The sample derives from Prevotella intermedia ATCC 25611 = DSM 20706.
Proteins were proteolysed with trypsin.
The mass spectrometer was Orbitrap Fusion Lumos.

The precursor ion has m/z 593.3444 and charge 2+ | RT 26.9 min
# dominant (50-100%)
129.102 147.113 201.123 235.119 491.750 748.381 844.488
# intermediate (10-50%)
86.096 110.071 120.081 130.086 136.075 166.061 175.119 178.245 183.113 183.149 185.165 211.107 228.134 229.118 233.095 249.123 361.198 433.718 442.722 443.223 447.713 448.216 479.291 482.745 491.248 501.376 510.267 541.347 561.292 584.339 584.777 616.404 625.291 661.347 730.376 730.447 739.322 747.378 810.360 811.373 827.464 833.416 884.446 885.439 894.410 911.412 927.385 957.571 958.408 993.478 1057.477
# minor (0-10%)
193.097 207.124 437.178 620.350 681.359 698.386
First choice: EVLNNDKLIK - almost certain
Modifications: none
Share of listed intensity explained: 35%
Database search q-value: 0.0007
Residues whose order the peaks leave open: E1-V2, K7-I9
Peak assignments: 129.102 = y1-18 | 201.123 = a2 | 147.113 = y1 | 844.488 = y7 | 229.118 = b2 | 957.571 = y8 | 86.096 = imm(L/I) | 479.291 = y8^2+ | 730.447 = y6 | 584.339 = parent-18^2+ | 130.086 = y1-17 | 211.107 = b2-18 | 827.464 = y7-17 | 616.404 = y5 | 501.376 = y4
Likely also present: KVM(+15.99)WDAYTR [z=2] - 175.119 = y1 | 510.267 = y4 | 625.291 = y5 | 811.373 = y6 | 958.408 = y7 | 1057.477 = y8